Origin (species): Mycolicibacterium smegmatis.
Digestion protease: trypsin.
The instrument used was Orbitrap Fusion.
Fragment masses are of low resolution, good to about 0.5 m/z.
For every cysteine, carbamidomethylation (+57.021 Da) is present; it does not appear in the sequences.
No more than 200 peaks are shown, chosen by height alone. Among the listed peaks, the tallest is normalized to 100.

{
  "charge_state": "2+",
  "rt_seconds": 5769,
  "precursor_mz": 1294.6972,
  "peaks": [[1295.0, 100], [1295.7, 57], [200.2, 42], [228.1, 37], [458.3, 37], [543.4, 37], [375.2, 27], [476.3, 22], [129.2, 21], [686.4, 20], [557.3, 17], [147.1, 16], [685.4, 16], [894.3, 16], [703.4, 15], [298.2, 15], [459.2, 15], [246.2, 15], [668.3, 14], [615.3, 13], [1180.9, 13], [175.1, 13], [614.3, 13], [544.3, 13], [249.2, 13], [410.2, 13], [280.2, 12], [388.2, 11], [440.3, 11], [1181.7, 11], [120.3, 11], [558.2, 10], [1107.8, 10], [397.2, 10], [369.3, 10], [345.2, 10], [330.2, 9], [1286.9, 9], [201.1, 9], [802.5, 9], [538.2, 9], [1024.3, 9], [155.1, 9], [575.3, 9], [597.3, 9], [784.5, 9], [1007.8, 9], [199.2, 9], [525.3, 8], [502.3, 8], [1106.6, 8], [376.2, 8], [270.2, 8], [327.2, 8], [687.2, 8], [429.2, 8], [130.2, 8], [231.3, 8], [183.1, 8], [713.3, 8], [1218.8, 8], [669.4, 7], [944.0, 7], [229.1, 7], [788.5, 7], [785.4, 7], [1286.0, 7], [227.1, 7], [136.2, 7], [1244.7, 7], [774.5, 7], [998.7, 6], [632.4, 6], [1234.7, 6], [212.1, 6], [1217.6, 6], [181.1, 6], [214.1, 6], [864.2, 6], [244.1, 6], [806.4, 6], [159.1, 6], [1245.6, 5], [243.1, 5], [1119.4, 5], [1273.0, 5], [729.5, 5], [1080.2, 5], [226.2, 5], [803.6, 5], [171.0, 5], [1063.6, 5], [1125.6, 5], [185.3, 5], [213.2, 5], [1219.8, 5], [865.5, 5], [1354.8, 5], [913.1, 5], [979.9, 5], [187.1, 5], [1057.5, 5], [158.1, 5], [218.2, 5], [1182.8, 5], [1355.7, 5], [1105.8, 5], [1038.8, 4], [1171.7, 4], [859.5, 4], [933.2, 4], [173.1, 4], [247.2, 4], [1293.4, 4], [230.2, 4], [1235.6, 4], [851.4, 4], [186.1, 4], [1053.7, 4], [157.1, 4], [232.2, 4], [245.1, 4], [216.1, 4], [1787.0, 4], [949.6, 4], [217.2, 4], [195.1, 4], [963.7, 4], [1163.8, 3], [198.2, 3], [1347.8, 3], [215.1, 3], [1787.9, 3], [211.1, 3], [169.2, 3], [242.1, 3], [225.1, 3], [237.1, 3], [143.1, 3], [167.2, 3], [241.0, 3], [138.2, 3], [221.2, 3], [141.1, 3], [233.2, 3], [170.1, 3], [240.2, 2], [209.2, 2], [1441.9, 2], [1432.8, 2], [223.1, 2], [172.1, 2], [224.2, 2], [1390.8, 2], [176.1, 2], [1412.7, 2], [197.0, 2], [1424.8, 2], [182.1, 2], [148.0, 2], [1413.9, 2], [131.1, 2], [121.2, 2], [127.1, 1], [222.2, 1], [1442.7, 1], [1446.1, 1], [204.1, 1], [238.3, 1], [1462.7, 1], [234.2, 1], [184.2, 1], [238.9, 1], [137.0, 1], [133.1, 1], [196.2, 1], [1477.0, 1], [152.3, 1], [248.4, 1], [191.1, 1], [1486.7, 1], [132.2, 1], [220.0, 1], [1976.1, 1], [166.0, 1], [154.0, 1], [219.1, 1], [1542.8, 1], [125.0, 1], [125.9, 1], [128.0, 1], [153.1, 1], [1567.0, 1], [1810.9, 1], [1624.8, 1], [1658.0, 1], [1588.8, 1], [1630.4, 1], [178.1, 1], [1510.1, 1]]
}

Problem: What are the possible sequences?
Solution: NLFTVGAVPEVARPWSSYAPTVVK 99%

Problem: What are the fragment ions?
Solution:
* 129.2 = y1-H2O
* 136.2 = imm(Y)
* 147.1 = y1
* 159.1 = imm(W)
* 200.2 = a2
* 211.1 = b2-NH3
* 228.1 = b2
* 246.2 = y2
* 327.2 = y3-H2O
* 345.2 = y3
* 375.2 = b3
* 376.2 = b3 isotope
* 458.3 = b4-H2O
* 476.3 = b4
* 543.4 = y5
* 544.3 = y5 isotope
* 557.3 = b5-H2O
* 575.3 = b5
* 597.3 = y6-NH3
* 614.3 = b6-H2O or y6
* 615.3 = b6-NH3
* 632.4 = b6
* 685.4 = b7-H2O
* 686.4 = b7-NH3
* 703.4 = b7
* 774.5 = a8
* 784.5 = b8-H2O
* 802.5 = b8
* 803.6 = b8 isotope
* 894.3 = y16 2+
* 1107.8 = y21 2+
* 1217.6 = y11-NH3
* 1234.7 = y11
* 1235.6 = y11 isotope
* 1354.8 = b13
* 1355.7 = b13 isotope
* 1390.8 = y12
* 1542.8 = y14-H2O
* 1787.0 = y16
* 1787.9 = y16 isotope